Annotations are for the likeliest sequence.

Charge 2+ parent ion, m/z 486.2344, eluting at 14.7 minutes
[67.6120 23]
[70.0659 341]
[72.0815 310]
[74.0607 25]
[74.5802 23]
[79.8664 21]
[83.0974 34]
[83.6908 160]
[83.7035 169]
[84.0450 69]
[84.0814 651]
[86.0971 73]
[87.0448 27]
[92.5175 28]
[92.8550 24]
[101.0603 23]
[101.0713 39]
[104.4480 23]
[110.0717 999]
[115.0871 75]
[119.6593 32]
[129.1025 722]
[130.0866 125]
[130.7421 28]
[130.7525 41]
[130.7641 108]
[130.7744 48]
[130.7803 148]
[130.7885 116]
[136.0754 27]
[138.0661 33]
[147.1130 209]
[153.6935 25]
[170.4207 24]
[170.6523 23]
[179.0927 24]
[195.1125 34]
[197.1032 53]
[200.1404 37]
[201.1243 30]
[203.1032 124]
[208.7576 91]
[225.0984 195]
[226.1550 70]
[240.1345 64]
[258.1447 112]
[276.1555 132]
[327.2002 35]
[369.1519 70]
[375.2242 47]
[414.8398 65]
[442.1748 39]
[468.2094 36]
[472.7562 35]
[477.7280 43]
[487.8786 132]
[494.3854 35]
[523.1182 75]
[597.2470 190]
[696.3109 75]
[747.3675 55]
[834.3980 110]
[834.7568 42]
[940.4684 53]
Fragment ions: immonium H = 110.0717; y1-18 = 129.1025; immonium K-17 = 84.0814; immonium P = 70.0659; immonium V = 72.0815; y1 = 147.1130; b2 = 225.0984; b6 = 597.2470; y2 = 276.1555; y1-17 = 130.0866; y2-18 = 258.1447; y8 = 834.3980; b7 = 696.3109; b4 = 369.1519; immonium E-18 = 84.0450; y7 = 747.3675; a2 = 197.1032; y3 = 375.2242
Top candidate: HSSGPMVEK, confident, 99%
Precursor error: +0.0 ppm | Protein: FUN14 domain-containing protein 1 (FUNDC1, Q8IVP5) | Residues: 39-47 | Species: Homo sapiens | Measured neutral mass: 970.454 Da | Stretches of unproven order: S3-G4, P5-M6

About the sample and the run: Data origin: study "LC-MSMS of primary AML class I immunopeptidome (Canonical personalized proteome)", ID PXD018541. Source species: Homo sapiens. Sample details: material: leukemic blasts; clinical group: acute myeloid leukemia; extract: MHC class I peptides. The peptides were not produced by a protease digestion step. Acquisition instrument: Q Exactive HF.